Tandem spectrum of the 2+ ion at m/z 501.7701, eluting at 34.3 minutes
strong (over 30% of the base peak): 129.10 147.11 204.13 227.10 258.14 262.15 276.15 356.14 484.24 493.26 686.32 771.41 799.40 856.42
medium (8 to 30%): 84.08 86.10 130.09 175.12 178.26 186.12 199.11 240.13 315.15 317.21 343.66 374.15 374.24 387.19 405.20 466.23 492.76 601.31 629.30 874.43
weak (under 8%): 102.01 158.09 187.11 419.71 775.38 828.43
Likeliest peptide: RASANEGLGK
Confidence: 99%
Modifications: none
Molecular formula: C40H71N15O15
Precursor error: +0.2 ppm
Cleavages seen: 5 of 9
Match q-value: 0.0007
Order not shown by the fragments: R1-A2, S3-E6
Explained peaks:
- 204.13: y2
- 799.40: b8
- 686.32: b7
- 129.10: y1-H2O
- 771.41: a8
- 856.42: b9
- 147.11: y1
- 493.26: prec-NH3²⁺
- 492.76: prec-H2O²⁺
- 629.30: b6
- 186.12: y2-H2O
- 86.10: imm. L/I
- 374.24: y4
- 84.08: imm. K-NH3
- 130.09: y1-NH3
- 601.31: a6
- 343.66: b7²⁺
- 315.15: b6²⁺
- 317.21: y3
- 775.38: y8
- 828.43: y9-H2O
- 187.11: y2-NH3
- 419.71: b9-H2O²⁺

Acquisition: Experimental condition: organism: Saccharomyces cerevisiae. The peptides result from digestion with trypsin. Fragmentation: HCD.